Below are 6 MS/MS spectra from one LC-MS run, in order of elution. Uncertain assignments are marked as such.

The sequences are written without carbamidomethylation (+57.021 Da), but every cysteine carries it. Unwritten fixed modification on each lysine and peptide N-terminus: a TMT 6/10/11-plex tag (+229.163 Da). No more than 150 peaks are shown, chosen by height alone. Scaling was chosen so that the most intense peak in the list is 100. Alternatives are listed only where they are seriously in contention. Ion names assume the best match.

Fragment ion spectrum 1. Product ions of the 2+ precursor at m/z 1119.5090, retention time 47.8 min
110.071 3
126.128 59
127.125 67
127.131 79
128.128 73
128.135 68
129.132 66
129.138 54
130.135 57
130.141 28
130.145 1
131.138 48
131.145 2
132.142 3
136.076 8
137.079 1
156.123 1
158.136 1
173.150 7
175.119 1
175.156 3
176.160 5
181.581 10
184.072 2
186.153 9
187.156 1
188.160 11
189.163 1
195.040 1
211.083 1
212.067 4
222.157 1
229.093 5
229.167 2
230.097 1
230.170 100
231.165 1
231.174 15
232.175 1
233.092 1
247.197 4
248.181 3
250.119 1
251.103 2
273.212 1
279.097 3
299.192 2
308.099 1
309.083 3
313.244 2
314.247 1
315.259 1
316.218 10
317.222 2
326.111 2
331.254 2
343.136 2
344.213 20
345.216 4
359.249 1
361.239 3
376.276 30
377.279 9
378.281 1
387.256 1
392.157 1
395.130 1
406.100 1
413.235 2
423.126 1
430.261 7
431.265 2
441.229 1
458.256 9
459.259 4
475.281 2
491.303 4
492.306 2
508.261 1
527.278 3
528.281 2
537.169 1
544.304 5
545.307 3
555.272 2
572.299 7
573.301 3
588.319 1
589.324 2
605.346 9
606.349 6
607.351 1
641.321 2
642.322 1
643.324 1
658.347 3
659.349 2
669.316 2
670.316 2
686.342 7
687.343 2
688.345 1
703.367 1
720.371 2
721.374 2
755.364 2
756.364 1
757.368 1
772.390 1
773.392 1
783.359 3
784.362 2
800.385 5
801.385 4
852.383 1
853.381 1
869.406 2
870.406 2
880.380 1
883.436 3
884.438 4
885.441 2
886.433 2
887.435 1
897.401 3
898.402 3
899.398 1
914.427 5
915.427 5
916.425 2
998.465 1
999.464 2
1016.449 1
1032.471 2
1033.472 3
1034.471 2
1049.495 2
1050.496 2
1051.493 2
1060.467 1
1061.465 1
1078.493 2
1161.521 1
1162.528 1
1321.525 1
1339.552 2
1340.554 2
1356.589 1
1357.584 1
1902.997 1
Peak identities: 376.28 -> y1; 491.30 -> y2; 605.35 -> y3; 720.37 -> y4; 883.44 -> y5; 998.47 -> y6; 1161.52 -> y7; 344.21 -> b1; 458.26 -> b2; 572.30 -> b3; 686.34 -> b4; 800.39 -> b5; 914.43 -> b6; 359.25 -> y1-NH3; 588.32 -> y3-NH3; 441.23 -> b2-NH3; 555.27 -> b3-NH3; 669.32 -> b4-NH3; 783.36 -> b5-NH3; 897.40 -> b6-NH3; 1060.47 -> b7-NH3; 316.22 -> a1; 430.26 -> a2; 544.30 -> a3; 658.35 -> a4; 772.39 -> a5; 886.43 -> a6; 343.14 -> internal NNN; 392.16 -> internal NNY; 136.08 -> immonium Y; 230.17 -> cleaved tag; 126.13 -> reporter ion; 127.13 -> reporter ion; 127.13 -> reporter ion; 128.13 -> reporter ion; 128.14 -> reporter ion; 129.13 -> reporter ion; 129.14 -> reporter ion; 130.14 -> reporter ion; 130.14 -> reporter ion; 130.15 -> reporter ion; 131.14 -> reporter ion; 131.15 -> reporter ion; 132.14 -> reporter ion 13C; 137.08 -> immonium Y 13C; 231.17 -> cleaved tag 13C; 232.18 -> cleaved tag 13C2; 317.22 -> a1 13C; 345.22 -> b1 13C; 377.28 -> y1 13C; 378.28 -> y1 13C2; 431.27 -> a2 13C; 459.26 -> b2 13C; 492.31 -> y2 13C; 545.31 -> a3 13C; 573.30 -> b3 13C; 606.35 -> y3 13C; 607.35 -> y3 13C2; 659.35 -> a4 13C; 687.34 -> b4 13C; 688.35 -> b4 13C2; 721.37 -> y4 13C; 784.36 -> b5-NH3 13C; 801.39 -> b5 13C; 884.44 -> y5 13C; 885.44 -> y5 13C2; 887.44 -> a6 13C; 898.40 -> b6-NH3 13C; 899.40 -> b6-NH3 13C2; 915.43 -> b6 13C; 916.43 -> b6 13C2; 1061.47 -> b7-NH3 13C; 1162.53 -> y7 13C
Assignment: NNNNNNYYDYDNDK
Certainty: near certain, 99%
Also possible: nothing close
Molecular formula: C89[13C]8H138N24[15N]2O35; Precursor error: +0.3 ppm; Matched intensity: 85%; Bond coverage: 13 of 13

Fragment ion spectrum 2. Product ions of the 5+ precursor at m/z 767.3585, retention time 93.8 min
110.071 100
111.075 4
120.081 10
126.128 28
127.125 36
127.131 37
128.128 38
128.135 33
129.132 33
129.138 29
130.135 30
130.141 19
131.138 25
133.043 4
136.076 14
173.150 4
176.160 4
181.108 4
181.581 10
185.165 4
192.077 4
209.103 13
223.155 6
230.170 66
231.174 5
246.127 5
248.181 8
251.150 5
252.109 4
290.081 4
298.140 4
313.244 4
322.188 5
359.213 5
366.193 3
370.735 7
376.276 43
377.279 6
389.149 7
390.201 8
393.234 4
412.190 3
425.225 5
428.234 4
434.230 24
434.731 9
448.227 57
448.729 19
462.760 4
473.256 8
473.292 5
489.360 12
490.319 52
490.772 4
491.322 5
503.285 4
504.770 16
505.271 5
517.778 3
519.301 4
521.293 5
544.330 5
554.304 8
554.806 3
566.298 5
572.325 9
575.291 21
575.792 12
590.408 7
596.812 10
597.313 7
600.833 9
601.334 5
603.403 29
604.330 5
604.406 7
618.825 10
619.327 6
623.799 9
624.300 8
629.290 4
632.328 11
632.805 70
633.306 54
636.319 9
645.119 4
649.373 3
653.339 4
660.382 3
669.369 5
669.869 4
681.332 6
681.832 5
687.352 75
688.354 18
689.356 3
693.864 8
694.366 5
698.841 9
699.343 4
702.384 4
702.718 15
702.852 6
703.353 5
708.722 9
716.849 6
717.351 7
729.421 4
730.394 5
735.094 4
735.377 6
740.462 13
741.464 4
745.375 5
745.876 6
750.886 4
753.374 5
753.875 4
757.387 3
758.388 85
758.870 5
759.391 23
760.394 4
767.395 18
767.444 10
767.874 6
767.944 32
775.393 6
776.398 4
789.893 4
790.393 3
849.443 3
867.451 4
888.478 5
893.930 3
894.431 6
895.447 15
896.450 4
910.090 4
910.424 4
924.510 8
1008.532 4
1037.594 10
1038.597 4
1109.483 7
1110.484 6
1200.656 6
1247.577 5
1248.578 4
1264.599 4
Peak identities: 376.28 -> y1; 490.32 -> y2; 603.40 -> y3; 740.46 -> y4; 370.74 -> y4(2+); 359.21 -> b1; 473.26 -> b2; 572.33 -> b3; 687.35 -> b4; 758.39 -> b5; 895.45 -> b6; 448.23 -> b6(2+); 1008.53 -> b7; 504.77 -> b7(2+); 554.30 -> b8(2+); 618.83 -> b9(2+); 698.84 -> b10(2+); 473.29 -> y2-NH3; 924.51 -> y6-H3PO4; 462.76 -> y6-H3PO4(2+); 1037.59 -> y7-H3PO4; 519.30 -> y7-H3PO4(2+); 1200.66 -> y8-H3PO4; 600.83 -> y8-H3PO4(2+); 693.86 -> y10-H3PO4(2+); 750.89 -> y11-H3PO4(2+); 893.93 -> y14-H3PO4(2+); 789.89 -> b12-H2O(2+); 544.33 -> a3; 730.39 -> a5; 867.45 -> a6; 181.11 -> internal AH-CO; 209.10 -> internal AH; 223.16 -> internal HI-CO; 251.15 -> internal HI; 252.11 -> internal HN; 290.08 -> internal EC; 322.19 -> internal AHI; 389.15 -> internal VEC; 110.07 -> immonium H; 133.04 -> immonium C(cam); 136.08 -> immonium Y; 230.17 -> cleaved tag; 126.13 -> reporter ion; 127.13 -> reporter ion; 127.13 -> reporter ion; 128.13 -> reporter ion; 128.14 -> reporter ion; 129.13 -> reporter ion; 129.14 -> reporter ion; 130.14 -> reporter ion; 130.14 -> reporter ion; 131.14 -> reporter ion; 111.08 -> immonium H 13C; 231.17 -> cleaved tag 13C; 377.28 -> y1 13C; 448.73 -> b6(2+) 13C; 491.32 -> y2 13C; 505.27 -> b7(2+) 13C; 554.81 -> b8(2+) 13C; 601.33 -> y8-H3PO4(2+) 13C; 604.41 -> y3 13C; 619.33 -> b9(2+) 13C; 688.35 -> b4 13C; 689.36 -> b4 13C2; 694.37 -> y10-H3PO4(2+) 13C; 699.34 -> b10(2+) 13C; 741.46 -> y4 13C; 759.39 -> b5 13C; 760.39 -> b5 13C2; 790.39 -> b12-H2O(2+) 13C; 894.43 -> y14-H3PO4(2+) 13C; 896.45 -> b6 13C; 1038.60 -> y7-H3PO4 13C
Assignment: ENVDAHIVECISTHNGNDNGEYIS[Phospho]DHLNK
Certainty: near certain, 99%
Also possible: nothing close
Molecular formula: C152[13C]8H249N44[15N]2O59PS; Precursor error: -0.1 ppm; Matched intensity: 66%; Bond coverage: 14 of 28

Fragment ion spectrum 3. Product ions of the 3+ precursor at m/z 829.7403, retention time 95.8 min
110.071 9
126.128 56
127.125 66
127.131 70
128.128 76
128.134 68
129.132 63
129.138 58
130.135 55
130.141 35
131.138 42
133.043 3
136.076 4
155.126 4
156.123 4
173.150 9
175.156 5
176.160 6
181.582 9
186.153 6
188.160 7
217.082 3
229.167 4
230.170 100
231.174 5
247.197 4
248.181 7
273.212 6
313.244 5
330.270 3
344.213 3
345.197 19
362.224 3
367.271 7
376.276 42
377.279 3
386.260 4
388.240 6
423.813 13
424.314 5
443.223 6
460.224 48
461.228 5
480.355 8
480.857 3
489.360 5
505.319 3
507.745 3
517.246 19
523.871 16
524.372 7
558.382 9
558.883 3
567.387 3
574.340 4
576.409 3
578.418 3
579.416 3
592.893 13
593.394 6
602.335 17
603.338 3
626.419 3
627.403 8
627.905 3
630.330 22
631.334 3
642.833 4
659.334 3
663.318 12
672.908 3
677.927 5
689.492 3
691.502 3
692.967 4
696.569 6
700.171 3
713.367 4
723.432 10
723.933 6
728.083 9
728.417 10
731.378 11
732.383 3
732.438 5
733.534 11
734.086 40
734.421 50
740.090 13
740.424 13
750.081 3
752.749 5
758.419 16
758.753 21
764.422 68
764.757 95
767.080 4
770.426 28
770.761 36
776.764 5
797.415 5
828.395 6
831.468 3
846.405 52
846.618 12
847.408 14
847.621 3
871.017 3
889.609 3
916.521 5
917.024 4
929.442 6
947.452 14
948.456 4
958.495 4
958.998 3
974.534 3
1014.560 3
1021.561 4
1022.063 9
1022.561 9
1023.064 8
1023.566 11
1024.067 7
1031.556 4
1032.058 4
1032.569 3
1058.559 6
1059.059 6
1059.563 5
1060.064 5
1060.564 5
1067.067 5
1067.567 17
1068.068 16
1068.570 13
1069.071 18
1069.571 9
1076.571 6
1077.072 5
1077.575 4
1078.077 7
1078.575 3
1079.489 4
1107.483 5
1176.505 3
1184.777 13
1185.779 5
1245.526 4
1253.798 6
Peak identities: 376.28 -> y1; 733.53 -> y2; 367.27 -> y2(2+); 846.62 -> y3; 423.81 -> y3(2+); 480.36 -> y4(2+); 523.87 -> y5(2+); 929.44 -> y11(2+); 345.20 -> b1; 460.22 -> b2; 517.25 -> b3; 630.33 -> b4; 731.38 -> b5; 846.41 -> b6; 947.45 -> b7; 1107.48 -> b8; 558.38 -> y6-H3PO4(2+); 713.37 -> b5-H2O; 1176.51 -> b9-H3PO4; 602.34 -> a4; 1079.49 -> a8; 133.04 -> immonium C(cam); 230.17 -> cleaved tag; 126.13 -> reporter ion; 127.13 -> reporter ion; 127.13 -> reporter ion; 128.13 -> reporter ion; 128.13 -> reporter ion; 129.13 -> reporter ion; 129.14 -> reporter ion; 130.14 -> reporter ion; 130.14 -> reporter ion; 131.14 -> reporter ion; 231.17 -> cleaved tag 13C; 377.28 -> y1 13C; 424.31 -> y3(2+) 13C; 461.23 -> b2 13C; 480.86 -> y4(2+) 13C; 524.37 -> y5(2+) 13C; 558.88 -> y6-H3PO4(2+) 13C; 603.34 -> a4 13C; 631.33 -> b4 13C; 732.38 -> b5 13C; 847.41 -> b6 13C; 847.62 -> y3 13C; 948.46 -> b7 13C
Assignment: DDGLTDTCS[Phospho]S[Phospho]SILKK
Certainty: likely, 80%
Also possible: DDGLTDTCS[Phospho]SS[Phospho]ILKK, long shot, 15%
Positional isomers that this scan does not fully resolve.

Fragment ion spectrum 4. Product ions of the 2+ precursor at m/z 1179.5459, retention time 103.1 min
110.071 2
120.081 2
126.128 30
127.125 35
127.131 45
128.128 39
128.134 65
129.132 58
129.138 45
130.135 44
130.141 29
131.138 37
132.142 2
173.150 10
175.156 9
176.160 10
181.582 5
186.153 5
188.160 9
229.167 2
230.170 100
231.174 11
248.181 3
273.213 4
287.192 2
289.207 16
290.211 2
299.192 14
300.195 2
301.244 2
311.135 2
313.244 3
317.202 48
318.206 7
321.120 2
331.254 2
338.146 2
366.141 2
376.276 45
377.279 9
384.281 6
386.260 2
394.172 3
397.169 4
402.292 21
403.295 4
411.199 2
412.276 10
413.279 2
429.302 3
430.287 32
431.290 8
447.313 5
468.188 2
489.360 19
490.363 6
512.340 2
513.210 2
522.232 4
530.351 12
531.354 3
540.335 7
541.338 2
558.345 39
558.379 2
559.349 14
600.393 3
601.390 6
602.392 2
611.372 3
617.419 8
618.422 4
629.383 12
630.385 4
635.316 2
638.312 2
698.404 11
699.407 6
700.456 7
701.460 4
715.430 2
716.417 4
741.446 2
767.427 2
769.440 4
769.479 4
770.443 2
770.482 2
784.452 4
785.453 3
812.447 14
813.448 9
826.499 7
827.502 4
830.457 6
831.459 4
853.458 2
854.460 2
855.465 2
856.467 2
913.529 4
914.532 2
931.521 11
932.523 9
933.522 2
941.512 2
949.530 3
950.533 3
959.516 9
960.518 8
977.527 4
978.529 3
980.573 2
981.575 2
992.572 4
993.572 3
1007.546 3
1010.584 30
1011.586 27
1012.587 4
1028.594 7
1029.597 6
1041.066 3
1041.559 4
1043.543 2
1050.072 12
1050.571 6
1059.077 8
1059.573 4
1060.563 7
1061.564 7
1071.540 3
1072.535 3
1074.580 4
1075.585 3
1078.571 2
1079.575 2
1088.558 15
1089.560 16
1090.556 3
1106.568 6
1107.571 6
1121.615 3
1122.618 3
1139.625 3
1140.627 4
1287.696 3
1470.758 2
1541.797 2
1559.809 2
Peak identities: 376.28 -> y1; 489.36 -> y2; 617.42 -> y3; 317.20 -> b1; 430.29 -> b2; 558.35 -> b3; 629.38 -> b4; 716.42 -> b5; 830.46 -> b6; 977.53 -> b7; 1106.57 -> b8; 600.39 -> y3-NH3; 700.46 -> y4-CH4SO; 412.28 -> b2-H2O; 540.34 -> b3-H2O; 611.37 -> b4-H2O; 698.40 -> b5-H2O; 812.45 -> b6-H2O; 959.52 -> b7-H2O; 1088.56 -> b8-H2O; 289.21 -> a1; 402.29 -> a2; 530.35 -> a3; 601.39 -> a4; 949.53 -> a7; 1078.57 -> a8; 120.08 -> immonium F; 230.17 -> cleaved tag; 126.13 -> reporter ion; 127.13 -> reporter ion; 127.13 -> reporter ion; 128.13 -> reporter ion; 128.13 -> reporter ion; 129.13 -> reporter ion; 129.14 -> reporter ion; 130.14 -> reporter ion; 130.14 -> reporter ion; 131.14 -> reporter ion; 132.14 -> reporter ion 13C; 231.17 -> cleaved tag 13C; 290.21 -> a1 13C; 318.21 -> b1 13C; 377.28 -> y1 13C; 403.30 -> a2 13C; 413.28 -> b2-H2O 13C; 431.29 -> b2 13C; 490.36 -> y2 13C; 531.35 -> a3 13C; 541.34 -> b3-H2O 13C; 559.35 -> b3 13C; 602.39 -> a4 13C; 618.42 -> y3 13C; 630.39 -> b4 13C; 699.41 -> b5-H2O 13C; 701.46 -> y4-CH4SO 13C; 813.45 -> b6-H2O 13C; 831.46 -> b6 13C; 950.53 -> a7 13C; 960.52 -> b7-H2O 13C; 978.53 -> b7 13C; 1079.58 -> a8 13C; 1089.56 -> b8-H2O 13C; 1090.56 -> b8-H2O 13C2; 1107.57 -> b8 13C
Assignment: SIQASNFEPS[Phospho]GS[Phospho]M[Oxidation]QLK
Certainty: very likely, 95%
Also possible: nothing close
Molecular formula: C89[13C]8H160N22[15N]2O37P2S; Precursor error: -0.4 ppm; Matched intensity: 73%; Bond coverage: 11 of 15

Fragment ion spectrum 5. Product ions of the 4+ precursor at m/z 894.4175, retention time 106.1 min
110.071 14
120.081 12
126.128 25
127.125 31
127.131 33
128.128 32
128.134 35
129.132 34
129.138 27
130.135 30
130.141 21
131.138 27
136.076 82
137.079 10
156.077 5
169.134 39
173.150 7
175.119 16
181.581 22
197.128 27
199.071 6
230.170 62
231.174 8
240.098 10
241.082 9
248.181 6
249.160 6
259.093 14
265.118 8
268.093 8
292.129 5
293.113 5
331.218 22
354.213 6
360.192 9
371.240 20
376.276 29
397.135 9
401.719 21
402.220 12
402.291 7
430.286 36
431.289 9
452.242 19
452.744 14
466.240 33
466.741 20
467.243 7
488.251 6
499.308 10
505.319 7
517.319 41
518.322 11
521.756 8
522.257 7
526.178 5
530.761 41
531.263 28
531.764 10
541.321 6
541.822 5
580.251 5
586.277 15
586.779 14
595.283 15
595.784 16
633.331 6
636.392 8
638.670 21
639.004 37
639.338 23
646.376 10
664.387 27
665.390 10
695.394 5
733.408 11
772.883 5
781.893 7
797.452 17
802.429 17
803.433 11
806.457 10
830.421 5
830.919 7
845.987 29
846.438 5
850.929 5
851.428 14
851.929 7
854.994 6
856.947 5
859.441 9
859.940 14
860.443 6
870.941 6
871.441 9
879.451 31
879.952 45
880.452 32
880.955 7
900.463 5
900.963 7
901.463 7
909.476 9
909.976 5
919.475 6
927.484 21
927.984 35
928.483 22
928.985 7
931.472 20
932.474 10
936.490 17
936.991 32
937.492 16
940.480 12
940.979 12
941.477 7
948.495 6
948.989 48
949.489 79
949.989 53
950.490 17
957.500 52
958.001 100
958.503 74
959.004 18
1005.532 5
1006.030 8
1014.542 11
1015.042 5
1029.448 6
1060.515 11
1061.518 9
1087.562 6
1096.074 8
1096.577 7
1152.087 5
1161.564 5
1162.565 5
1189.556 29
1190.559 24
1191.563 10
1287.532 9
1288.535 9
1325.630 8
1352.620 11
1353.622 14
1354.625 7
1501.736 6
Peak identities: 175.12 -> y1; 371.24 -> y3; 541.32 -> y9(2+); 859.44 -> y14(2+); 957.50 -> y16(2+); 638.67 -> y16(3+); 331.22 -> b1; 430.29 -> b2; 517.32 -> b3; 664.39 -> b4; 354.21 -> y3-NH3; 695.39 -> y6-NH3; 850.93 -> y14-NH3(2+); 900.46 -> y15-NH3(2+); 948.50 -> y16-H2O(2+); 948.99 -> y16-NH3(2+); 1005.53 -> y17-NH3(2+); 499.31 -> b3-H2O; 646.38 -> b4-H2O; 733.41 -> b5-H3PO4; 1029.45 -> b7-H3PO4; 1287.53 -> b9-H3PO4; 402.29 -> a2; 636.39 -> a4; 360.19 -> internal PVY; 488.25 -> internal PVYQ; 120.08 -> immonium F; 136.08 -> immonium Y; 230.17 -> cleaved tag; 126.13 -> reporter ion; 127.13 -> reporter ion; 127.13 -> reporter ion; 128.13 -> reporter ion; 128.13 -> reporter ion; 129.13 -> reporter ion; 129.14 -> reporter ion; 130.14 -> reporter ion; 130.14 -> reporter ion; 131.14 -> reporter ion; 137.08 -> immonium Y 13C; 231.17 -> cleaved tag 13C; 431.29 -> b2 13C; 518.32 -> b3 13C; 541.82 -> y9(2+) 13C; 639.00 -> y16(3+) 13C; 639.34 -> y16(3+) 13C2; 665.39 -> b4 13C; 859.94 -> y14(2+) 13C; 860.44 -> y14(2+) 13C2; 900.96 -> y15-NH3(2+) 13C; 901.46 -> y15-NH3(2+) 13C2; 949.49 -> y16-NH3(2+) 13C; 949.99 -> y16-NH3(2+) 13C2; 950.49 -> y16-NH3(2+) 13C3; 958.00 -> y16(2+) 13C; 958.50 -> y16(2+) 13C2; 959.00 -> y16(2+) 13C3; 1006.03 -> y17-NH3(2+) 13C; 1288.54 -> b9-H3PO4 13C
Assignment: TVSFS[Phospho]S[Phospho]EEEYIPVYQSEERVNNARPVR
Certainty: likely, 70%
Also possible: TVSFS[Phospho]SEEEY[Phospho]IPVYQSEERVNNARPVR, long shot, 15%
Positional isomers that this scan does not fully resolve.

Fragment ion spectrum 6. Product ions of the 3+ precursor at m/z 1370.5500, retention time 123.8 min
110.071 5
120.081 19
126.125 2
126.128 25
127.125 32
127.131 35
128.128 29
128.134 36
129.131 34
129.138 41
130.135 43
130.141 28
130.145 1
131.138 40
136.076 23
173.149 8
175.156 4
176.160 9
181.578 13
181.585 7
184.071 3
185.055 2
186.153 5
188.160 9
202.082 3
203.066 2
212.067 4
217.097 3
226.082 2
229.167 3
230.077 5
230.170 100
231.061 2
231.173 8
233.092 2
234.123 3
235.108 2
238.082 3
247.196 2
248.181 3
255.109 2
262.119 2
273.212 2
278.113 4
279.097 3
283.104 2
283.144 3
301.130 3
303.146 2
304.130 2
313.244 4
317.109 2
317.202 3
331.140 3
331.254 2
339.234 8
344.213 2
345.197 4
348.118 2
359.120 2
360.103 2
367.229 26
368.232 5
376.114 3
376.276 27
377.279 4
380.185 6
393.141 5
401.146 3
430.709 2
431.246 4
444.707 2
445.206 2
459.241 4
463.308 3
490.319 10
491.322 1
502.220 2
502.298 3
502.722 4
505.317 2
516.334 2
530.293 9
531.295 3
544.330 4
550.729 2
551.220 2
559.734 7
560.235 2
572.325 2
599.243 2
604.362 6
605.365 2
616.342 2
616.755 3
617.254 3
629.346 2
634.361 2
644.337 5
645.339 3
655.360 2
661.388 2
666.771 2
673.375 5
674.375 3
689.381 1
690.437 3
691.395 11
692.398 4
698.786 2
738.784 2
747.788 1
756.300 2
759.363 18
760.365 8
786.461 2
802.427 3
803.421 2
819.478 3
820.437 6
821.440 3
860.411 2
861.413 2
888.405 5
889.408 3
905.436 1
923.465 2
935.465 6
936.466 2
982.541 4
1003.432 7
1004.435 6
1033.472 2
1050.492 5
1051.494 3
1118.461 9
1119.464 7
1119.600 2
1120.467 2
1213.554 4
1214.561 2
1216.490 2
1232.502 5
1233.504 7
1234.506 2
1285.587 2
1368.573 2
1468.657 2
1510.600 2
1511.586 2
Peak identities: 376.28 -> y1; 490.32 -> y2; 604.36 -> y3; 691.40 -> y4; 820.44 -> y5; 935.47 -> y6; 1050.49 -> y7; 1213.55 -> y8; 367.23 -> b1; 530.29 -> b2; 644.34 -> b3; 759.36 -> b4; 380.19 -> b4(2+); 888.41 -> b5; 444.71 -> b5(2+); 1003.43 -> b6; 502.22 -> b6(2+); 1118.46 -> b7; 559.73 -> b7(2+); 1232.50 -> b8; 616.76 -> b8(2+); 1510.60 -> b10; 802.43 -> y5-H2O; 1033.47 -> y7-NH3; 550.73 -> b7-H2O(2+); 551.22 -> b7-NH3(2+); 339.23 -> a1; 502.30 -> a2; 616.34 -> a3; 860.41 -> a5; 184.07 -> internal SN-H2O; 185.06 -> internal DS-H2O; 202.08 -> internal SN; 203.07 -> internal DS; 230.08 -> internal ND; 231.06 -> internal DD; 234.12 -> internal NF-CO; 235.11 -> internal AY; 262.12 -> internal NF; 278.11 -> internal YN; 279.10 -> internal YD; 317.11 -> internal DSN; 359.12 -> internal NDE; 360.10 -> internal DED; 393.14 -> internal YND; 110.07 -> immonium H; 120.08 -> immonium F; 136.08 -> immonium Y; 230.17 -> cleaved tag; 126.13 -> reporter ion; 126.13 -> reporter ion; 127.13 -> reporter ion; 127.13 -> reporter ion; 128.13 -> reporter ion; 128.13 -> reporter ion; 129.13 -> reporter ion; 129.14 -> reporter ion; 130.14 -> reporter ion; 130.14 -> reporter ion; 130.15 -> reporter ion; 131.14 -> reporter ion; 231.17 -> cleaved tag 13C; 368.23 -> b1 13C; 377.28 -> y1 13C; 445.21 -> b5(2+) 13C; 491.32 -> y2 13C; 531.30 -> b2 13C; 560.24 -> b7(2+) 13C; 605.37 -> y3 13C; 617.25 -> b8(2+) 13C; 645.34 -> b3 13C; 692.40 -> y4 13C; 760.37 -> b4 13C; 821.44 -> y5 13C; 861.41 -> a5 13C; 889.41 -> b5 13C; 936.47 -> y6 13C; 1004.44 -> b6 13C; 1051.49 -> y7 13C; 1119.46 -> b7 13C; 1120.47 -> b7 13C2; 1214.56 -> y8 13C; 1233.50 -> b8 13C; 1234.51 -> b8 13C2
Assignment: HYNDEDDNYDSNFYNDFFS[Phospho]NAYDDESNNK
Certainty: toss-up, 40%
Also possible: HYNDEDDNYDSNFY[Phospho]NDFFSNAYDDESNNK, long shot, 30%; HYNDEDDNYDS[Phospho]NFYNDFFSNAYDDESNNK, long shot, 25%
Positional isomers that this scan does not fully resolve.

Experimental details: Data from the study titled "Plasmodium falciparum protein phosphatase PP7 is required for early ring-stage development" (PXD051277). Source species: Plasmodium falciparum 3D7. Sample conditions: strain: 3D7 DiCre PP7-HA:loxP; material: schizonts (saponin-lysed parasite pellet); medium: RPMI 1640 with Albumax II in human erythrocytes; extract: SMOAC phosphopeptide enrichment, basic reversed-phase fractionation; tmt channels: vehicle (DMSO) vs rapamycin-induced PP7 disruption, 5 each; fraction: fraction 4. enzyme=trypsin. Fragment spectra were generated by HCD and measured on Orbitrap Eclipse.